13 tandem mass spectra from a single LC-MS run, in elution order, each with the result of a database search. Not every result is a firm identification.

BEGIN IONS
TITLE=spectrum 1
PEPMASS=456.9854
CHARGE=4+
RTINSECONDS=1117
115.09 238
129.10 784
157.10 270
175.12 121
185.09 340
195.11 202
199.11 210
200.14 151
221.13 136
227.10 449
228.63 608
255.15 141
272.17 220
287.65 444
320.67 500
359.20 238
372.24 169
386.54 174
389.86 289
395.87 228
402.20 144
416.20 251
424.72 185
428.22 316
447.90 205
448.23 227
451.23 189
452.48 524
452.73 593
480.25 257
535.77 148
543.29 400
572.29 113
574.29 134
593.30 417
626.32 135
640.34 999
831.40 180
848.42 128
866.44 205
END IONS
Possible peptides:
#1 RSKSDGEAKPEPSPSPR: 99%
Neutral mass: 1823.912 Da
What each peak is:
ion	m/z
y1	175.12
y2	272.17
y3	359.20
y4++	228.63
y5	543.29
y6	640.34
y6++	320.67
y8	866.44
y12++	626.32
b3	372.24
b5	574.29
b5++	287.65
b8	831.40
b8++	416.20
b9++	480.25
b11++	593.30
b11+++	395.87
b12+++	428.22
y2-NH3	255.15
y8-H2O	848.42
y8-H2O++	424.72
b4-H2O++	221.13
precursor-H2O++++	452.48
precursor-NH3++++	452.73
PS-CO internal	157.10
PS internal	185.09
PE-CO internal	199.11
AK internal	200.14
PE internal	227.10

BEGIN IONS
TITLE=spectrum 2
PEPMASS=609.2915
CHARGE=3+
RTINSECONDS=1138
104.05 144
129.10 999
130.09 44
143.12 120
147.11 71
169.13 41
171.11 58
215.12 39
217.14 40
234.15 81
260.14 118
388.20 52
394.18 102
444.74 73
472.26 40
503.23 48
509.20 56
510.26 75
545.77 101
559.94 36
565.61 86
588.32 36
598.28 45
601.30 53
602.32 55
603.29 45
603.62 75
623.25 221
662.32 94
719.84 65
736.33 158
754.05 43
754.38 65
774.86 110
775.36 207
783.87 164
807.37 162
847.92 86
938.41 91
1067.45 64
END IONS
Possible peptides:
#1 MKQDKKEMAINDC(+57.02)SK: 99%
Neutral mass: 1824.853 Da
What each peak is:
ion	m/z
y1	147.11
y2	234.15
y3	394.18
y4	509.20
y5	623.25
y6	736.33
y7	807.37
y8	938.41
y9	1067.45
y10++	598.28
y11++	662.32
y12++	719.84
y13++	783.87
y14++	847.92
y14+++	565.61
b2	260.14
b3	388.20
b4	503.23
b7++	444.74
b8++	510.26
b9++	545.77
b10++	602.32
y1-H2O	129.10
y1-NH3	130.09
y13-H2O++	774.86
y13-NH3++	775.36
precursor-H2O+++	603.29
precursor-NH3+++	603.62
M immonium	104.05

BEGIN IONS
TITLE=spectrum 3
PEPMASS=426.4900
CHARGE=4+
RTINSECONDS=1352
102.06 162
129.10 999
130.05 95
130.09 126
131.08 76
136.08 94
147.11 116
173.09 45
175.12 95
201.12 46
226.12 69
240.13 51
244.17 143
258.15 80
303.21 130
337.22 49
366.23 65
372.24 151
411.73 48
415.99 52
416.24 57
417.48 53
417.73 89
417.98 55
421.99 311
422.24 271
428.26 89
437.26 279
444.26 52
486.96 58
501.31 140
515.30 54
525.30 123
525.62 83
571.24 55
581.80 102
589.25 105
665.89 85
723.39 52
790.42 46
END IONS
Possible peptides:
#1 (+42.01)-SDKSELKAELERKK: 99%
Neutral mass: 1701.931 Da
What each peak is:
ion	m/z
y1	147.11
y5++	337.22
y7++	437.26
y8++	501.31
y9+++	372.24
y11++	665.89
y11+++	444.26
y12+++	486.96
y13+++	525.30
b1	130.05
b5	589.25
y1-H2O	129.10
y1-NH3	130.09
y7-H2O++	428.26
b5-H2O	571.24
a1	102.06
precursor-H2O++++	421.99
precursor-NH3++++	422.24

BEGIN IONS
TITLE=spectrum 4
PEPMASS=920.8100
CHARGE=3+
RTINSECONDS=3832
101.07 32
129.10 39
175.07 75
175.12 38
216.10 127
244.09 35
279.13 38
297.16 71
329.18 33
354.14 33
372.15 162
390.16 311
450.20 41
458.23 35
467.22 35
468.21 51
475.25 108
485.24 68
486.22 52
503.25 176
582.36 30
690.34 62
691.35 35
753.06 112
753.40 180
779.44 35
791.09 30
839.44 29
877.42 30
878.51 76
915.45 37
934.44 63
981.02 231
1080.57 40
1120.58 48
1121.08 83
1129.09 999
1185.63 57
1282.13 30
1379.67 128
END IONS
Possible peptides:
#1 SSSQIPAQPSVAKVPYGKGPSFNQER as its M+1 isotope: 90%
Neutral mass: 2759.408 Da (M+1 peak)
What each peak is:
ion	m/z
y1	175.12
y7	877.42
y8	934.44
y12	1379.67
y12++	690.34
y15++	839.44
y18++	981.02
y20++	1080.57
y21++	1129.09
y22++	1185.63
b2	175.07
b4	390.16
b5	503.25
y21-NH3++	1120.58
b3-H2O	244.09
b4-H2O	372.15
b5-H2O	485.24
b5-NH3	486.22
a5	475.25
SQ internal	216.10
PAQ internal	297.16
SQI internal	329.18
PSVAKV internal	582.36
Q immonium	101.07
y21-NH3++ M+1	1121.08

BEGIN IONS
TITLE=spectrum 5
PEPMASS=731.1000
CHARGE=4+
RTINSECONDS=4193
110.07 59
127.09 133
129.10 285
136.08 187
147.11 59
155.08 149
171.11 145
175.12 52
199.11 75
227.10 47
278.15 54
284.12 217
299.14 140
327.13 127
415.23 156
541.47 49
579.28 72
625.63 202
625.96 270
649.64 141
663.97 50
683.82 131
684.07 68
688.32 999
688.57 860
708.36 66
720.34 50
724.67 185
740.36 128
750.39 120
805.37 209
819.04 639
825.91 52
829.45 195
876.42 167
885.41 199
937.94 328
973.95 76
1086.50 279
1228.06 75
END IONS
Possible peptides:
#1 LGPPTPGEPEAPAQDRTFHC(+57.02)EIC(+57.02)NVK as its M+1 isotope: 60%
Neutral mass: 2920.371 Da (M+1 peak)
What each peak is:
ion	m/z
y1	147.11
y15++	937.94
y15+++	625.63
y18++	1086.50
y18+++	724.67
y21++	1228.06
y21+++	819.04
y24++++	688.32
b2	171.11
b20+++	720.34
y1-H2O	129.10
PGE internal	284.12
PPTPGE internal	579.28
H immonium	110.07
y15+++ M+1	625.96
y24++++ M+1	688.57

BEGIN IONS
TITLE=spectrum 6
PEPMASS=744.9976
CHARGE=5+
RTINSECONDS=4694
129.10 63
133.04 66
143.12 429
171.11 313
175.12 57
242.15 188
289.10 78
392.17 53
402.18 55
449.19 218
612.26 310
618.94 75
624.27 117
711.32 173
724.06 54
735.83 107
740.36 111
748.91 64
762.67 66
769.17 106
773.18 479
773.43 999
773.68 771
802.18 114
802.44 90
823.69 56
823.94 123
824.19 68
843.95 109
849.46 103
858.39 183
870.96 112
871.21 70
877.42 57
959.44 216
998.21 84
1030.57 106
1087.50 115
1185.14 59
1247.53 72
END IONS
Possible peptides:
#1 GIASTSDPPTANIKPTPVVSTPSKVTAAAMAGNKSTPR: 60%
Neutral mass: 3719.952 Da
What each peak is:
ion	m/z
y1	175.12
y17++	843.95
y22+++	724.06
y30+++	998.21
y31+++	1030.57
b2	171.11
b3	242.15
b8-H2O	711.32
a2	143.12

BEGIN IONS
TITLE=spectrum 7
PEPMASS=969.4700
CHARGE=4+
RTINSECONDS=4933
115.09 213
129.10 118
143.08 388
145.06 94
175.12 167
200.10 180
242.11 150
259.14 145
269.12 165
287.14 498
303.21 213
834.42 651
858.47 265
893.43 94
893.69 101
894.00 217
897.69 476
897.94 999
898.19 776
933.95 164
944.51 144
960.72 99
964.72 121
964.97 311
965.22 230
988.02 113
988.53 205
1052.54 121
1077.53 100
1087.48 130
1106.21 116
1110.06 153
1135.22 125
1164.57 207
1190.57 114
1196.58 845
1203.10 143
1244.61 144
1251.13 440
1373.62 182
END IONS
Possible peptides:
#1 AAGSPSSSDQDEKLPGQDESTAGTSEQNDILKVVEKR as its M+1 isotope: 90%
Neutral mass: 3873.851 Da (M+1 peak)
What each peak is:
ion	m/z
y1	175.12
y2	303.21
y15++	858.47
y17++	944.51
y18++	988.02
y19++	1052.54
y20++	1110.06
y23++	1251.13
y23+++	834.42
y30+++	1106.21
y31+++	1135.22
y33+++	1196.58
y35+++	1244.61
b2	143.08
b3	200.10
b4	287.14
b14	1373.62
b4-H2O	269.12
a2	115.09
a4	259.14
precursor-H2O++++	964.72
precursor-NH3++++	964.97
GS internal	145.06
GSP internal	242.11
precursor-NH3++++ M+1	965.22
y18++ M+1	988.53

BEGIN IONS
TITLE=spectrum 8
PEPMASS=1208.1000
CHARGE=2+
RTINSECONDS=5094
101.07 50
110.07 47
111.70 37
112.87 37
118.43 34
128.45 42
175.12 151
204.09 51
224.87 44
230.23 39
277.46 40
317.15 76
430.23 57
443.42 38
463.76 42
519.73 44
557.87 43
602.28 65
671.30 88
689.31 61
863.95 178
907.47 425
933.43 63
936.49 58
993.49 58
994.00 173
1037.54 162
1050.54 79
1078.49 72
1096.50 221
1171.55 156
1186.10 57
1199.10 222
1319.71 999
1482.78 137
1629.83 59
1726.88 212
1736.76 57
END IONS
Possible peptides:
#1 TSQLGDSPFYPGKTTYGGAAAAVR: 90%
Neutral mass: 2414.185 Da
What each peak is:
ion	m/z
y1	175.12
y10	936.49
y11	1037.54
y14	1319.71
y15	1482.78
y16	1629.83
y17	1726.88
y17++	863.95
y18++	907.47
y20++	993.49
b3	317.15
b4	430.23
b6	602.28
b7	689.31
b9	933.43
b10	1096.50
b7-H2O	671.30
b10-H2O	1078.49
precursor-H2O++	1199.10
Q immonium	101.07

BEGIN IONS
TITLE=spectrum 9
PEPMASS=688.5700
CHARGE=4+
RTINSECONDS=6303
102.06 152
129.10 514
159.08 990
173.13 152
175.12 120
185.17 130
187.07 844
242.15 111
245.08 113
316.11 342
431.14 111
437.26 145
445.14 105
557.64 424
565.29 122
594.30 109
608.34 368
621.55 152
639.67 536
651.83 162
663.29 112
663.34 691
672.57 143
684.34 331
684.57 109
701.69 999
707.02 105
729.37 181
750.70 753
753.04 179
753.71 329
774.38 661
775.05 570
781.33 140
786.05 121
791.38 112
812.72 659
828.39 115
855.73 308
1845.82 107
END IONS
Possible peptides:
#1 DAEDAM(+15.99)DAMDGAVLDGRELRVQMAR: 45%
#2 DAEDAMDAM(+15.99)DGAVLDGRELRVQMAR: 40%
The fragments leave the site open.
Neutral mass: 2750.251 Da
What each peak is (top candidate):
ion	m/z
y1	175.12
y7++	437.26
y10++	608.34
y15+++	557.64
y17+++	639.67
y18+++	663.34
y19+++	701.69
y20+++	750.70
y21+++	774.38
y22+++	812.72
y23+++	855.73
b2	187.07
b3	316.11
b4	431.14
a2	159.08
precursor-CH4SO++++	672.57
ED internal	245.08
E immonium	102.06

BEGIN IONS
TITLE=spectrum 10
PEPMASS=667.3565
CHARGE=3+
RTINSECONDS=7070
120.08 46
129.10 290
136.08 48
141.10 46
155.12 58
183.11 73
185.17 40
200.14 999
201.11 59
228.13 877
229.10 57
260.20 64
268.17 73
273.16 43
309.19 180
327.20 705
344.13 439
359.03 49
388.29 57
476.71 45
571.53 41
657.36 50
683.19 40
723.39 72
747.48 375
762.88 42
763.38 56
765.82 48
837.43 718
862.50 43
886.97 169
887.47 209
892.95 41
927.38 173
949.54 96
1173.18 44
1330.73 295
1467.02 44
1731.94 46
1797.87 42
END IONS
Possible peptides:
#1 NLVPMDPNGLSDPYVKLK: 99%
Neutral mass: 1999.048 Da
What each peak is:
ion	m/z
y2	260.20
y3	388.29
y6	747.48
y7	862.50
y8	949.54
y12	1330.73
y13++	723.39
y15++	837.43
y16++	886.97
b2	228.13
b3	327.20
y1-H2O	129.10
y12-NH3++	657.36
b3-H2O	309.19
a2	200.14
PM-CO internal	201.11
PM internal	229.10
PMD internal	344.13
Y immonium	136.08
y16++ M+1	887.47

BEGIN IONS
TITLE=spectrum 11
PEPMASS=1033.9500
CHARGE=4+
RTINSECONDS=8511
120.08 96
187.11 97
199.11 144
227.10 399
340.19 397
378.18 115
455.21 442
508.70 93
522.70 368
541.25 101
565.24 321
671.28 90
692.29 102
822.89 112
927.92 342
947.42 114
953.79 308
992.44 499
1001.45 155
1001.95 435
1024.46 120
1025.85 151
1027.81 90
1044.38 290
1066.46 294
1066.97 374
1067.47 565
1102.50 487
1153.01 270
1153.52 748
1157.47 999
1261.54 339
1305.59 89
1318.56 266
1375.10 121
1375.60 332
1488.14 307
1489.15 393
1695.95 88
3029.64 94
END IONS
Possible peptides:
#1 VSMEDAHNC(+57.02)IPELDSETAMFSVYDGHGGEEVALYC(+57.02)AK as its M+1 isotope: 90%
Neutral mass: 4131.771 Da (M+1 peak)
What each peak is:
ion	m/z
y3	378.18
y4	541.25
y17++	927.92
y18++	1001.45
y19++	1066.97
y20++	1102.50
y21++	1153.01
y24++	1318.56
y25++	1375.10
y27++	1488.14
y27+++	992.44
b2	187.11
b9	1044.38
b9++	522.70
b10	1157.47
b12++	692.29
PE-CO internal	199.11
PE internal	227.10
IPE internal	340.19
PELD internal	455.21
PELDSE internal	671.28
F immonium	120.08
y18++ M+1	1001.95
y19++ M+1	1067.47
y21++ M+1	1153.52
y25++ M+1	1375.60

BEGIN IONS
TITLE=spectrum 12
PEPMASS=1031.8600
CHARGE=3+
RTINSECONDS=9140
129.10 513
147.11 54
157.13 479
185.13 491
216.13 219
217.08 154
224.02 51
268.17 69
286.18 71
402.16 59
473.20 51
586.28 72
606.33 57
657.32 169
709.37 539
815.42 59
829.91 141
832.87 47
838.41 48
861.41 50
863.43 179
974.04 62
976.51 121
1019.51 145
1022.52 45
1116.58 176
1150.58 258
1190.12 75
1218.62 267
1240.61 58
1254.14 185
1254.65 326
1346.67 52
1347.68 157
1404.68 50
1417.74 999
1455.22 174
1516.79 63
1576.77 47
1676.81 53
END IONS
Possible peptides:
#1 AITDGQAGFGNDTLSKVPGISSIEQGMTGLK as its M+1 isotope: 90%
Neutral mass: 3092.558 Da (M+1 peak)
What each peak is:
ion	m/z
y1	147.11
y6	606.33
y8	863.43
y9	976.51
y11	1150.58
y14	1417.74
y14++	709.37
y15	1516.79
y22++	1116.58
y23++	1190.12
y24++	1218.62
y25++	1254.14
y27++	1346.67
b2	185.13
b3	286.18
b6	586.28
b7	657.32
b9	861.41
b16	1576.77
b17++	838.41
y1-H2O	129.10
y20-NH3++	1022.52
b3-H2O	268.17
b17-NH3++	829.91
a2	157.13
SK internal	216.13
TD internal	217.08
TDGQ internal	402.16
y25++ M+1	1254.65

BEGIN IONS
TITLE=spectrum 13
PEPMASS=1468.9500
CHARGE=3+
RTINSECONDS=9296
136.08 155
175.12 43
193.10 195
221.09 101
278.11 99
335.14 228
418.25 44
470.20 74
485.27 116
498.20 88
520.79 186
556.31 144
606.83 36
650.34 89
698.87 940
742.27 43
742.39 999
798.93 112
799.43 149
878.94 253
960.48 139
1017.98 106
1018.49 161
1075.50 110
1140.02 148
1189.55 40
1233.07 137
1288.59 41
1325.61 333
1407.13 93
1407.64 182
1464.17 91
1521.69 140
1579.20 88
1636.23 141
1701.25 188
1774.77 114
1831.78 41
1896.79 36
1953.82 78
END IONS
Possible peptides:
#1 GYNYDEDFEDDDLYGQ(+0.98)SVEDDYC(+57.02)ISPSTAAQFIYSRR: 95%
Neutral mass: 4403.828 Da
What each peak is:
ion	m/z
y1	175.12
y3	418.25
y7++	485.27
y8++	520.79
y9++	556.31
y10++	606.83
y11++	650.34
y12++	698.87
y13++	742.39
y14++	798.93
y15++	878.94
y16++	960.48
y17++	1017.98
y18++	1075.50
y19++	1140.02
y20++	1189.55
y21++	1233.07
y24++	1407.64
y25++	1464.17
y26++	1521.69
y27++	1579.20
y29++	1701.25
y30++	1774.77
b2	221.09
b3	335.14
b4	498.20
b6	742.27
y22-H2O++	1288.59
a2	193.10
a4	470.20
YN internal	278.11
Y immonium	136.08
y14++ M+1	799.43
y17++ M+1	1018.49

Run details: Sample from Homo sapiens. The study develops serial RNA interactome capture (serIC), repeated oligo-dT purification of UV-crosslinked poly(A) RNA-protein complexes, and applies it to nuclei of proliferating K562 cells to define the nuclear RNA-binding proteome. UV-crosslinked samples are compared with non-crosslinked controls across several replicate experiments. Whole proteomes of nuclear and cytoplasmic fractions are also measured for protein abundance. Sample details: strain: K562; material: cytoplasmic fraction; extract: total protein; method: nanoLC-MS/MS Q Exactive Plus, data-dependent. Proteins were proteolysed with trypsin. Peptide fragmentation: HCD.